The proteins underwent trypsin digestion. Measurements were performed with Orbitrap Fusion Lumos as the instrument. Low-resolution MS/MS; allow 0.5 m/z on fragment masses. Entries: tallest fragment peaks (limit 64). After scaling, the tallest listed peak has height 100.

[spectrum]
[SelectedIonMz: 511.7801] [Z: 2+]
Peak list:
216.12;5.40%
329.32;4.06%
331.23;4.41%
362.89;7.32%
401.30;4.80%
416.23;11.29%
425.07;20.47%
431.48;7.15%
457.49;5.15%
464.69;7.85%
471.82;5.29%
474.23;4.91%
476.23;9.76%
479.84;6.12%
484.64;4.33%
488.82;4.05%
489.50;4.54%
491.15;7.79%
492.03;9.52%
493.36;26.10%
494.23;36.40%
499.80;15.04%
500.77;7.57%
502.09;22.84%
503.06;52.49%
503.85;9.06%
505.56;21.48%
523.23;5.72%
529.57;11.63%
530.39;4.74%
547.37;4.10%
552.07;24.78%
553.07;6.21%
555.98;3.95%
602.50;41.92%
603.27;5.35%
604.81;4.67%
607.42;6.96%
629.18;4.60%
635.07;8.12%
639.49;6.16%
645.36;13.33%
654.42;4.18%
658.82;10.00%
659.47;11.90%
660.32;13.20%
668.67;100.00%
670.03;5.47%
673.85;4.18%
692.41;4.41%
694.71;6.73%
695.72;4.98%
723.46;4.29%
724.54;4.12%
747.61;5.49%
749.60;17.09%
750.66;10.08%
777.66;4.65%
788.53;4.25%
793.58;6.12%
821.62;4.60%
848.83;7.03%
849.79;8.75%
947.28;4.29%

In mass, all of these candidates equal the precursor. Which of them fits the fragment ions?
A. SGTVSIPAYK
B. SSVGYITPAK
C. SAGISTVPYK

Candidate B, SSVGYITPAK. b and y ion matches: 1 for A, 9 for B and 5 for C.

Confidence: high
Ions assigned: precursor-H2O++ at 503.06; b5 at 494.23; y8++ at 425.07; y7 at 749.60; y5 at 529.57; y4 at 416.23; y7 13C at 750.66; b5-H2O at 476.23; b6 at 607.42; y5 13C at 530.39; b4 at 331.23; y6 at 692.41